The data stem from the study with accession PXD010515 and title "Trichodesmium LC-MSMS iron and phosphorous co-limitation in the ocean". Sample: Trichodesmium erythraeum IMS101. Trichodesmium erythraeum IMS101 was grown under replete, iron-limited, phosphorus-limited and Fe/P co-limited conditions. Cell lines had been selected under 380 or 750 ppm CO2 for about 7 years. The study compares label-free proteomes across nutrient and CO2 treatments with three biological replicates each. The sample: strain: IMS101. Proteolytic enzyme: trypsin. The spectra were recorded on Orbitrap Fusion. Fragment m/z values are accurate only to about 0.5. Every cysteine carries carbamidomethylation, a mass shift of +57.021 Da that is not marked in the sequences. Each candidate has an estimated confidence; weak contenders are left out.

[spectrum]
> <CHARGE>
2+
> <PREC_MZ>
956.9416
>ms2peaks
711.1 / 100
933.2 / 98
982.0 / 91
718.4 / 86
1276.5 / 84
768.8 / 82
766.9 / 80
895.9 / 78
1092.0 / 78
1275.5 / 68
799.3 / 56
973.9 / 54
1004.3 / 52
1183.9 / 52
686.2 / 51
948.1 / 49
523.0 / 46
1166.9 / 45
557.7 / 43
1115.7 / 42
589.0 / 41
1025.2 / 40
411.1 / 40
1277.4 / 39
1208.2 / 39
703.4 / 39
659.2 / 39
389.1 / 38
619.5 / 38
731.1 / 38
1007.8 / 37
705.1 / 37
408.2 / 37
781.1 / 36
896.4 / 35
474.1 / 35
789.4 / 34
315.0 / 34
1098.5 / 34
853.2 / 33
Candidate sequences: {"GGTAWTPQYVESIDM(+15.99)NK": "high"}
Formula: C83H125N21O29S
Calculated mass: 1911.8673 Da
Matched intensity: 11%
Bonds covered: 3 of 16
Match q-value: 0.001
Taxon: Trichodesmium erythraeum
Neutral mass: 1911.869 Da
Ions assigned: 799.3 (b8), 948.1 (prec-H2O++), 523.0 (y4), 557.7 (y9++), 408.2 (y3)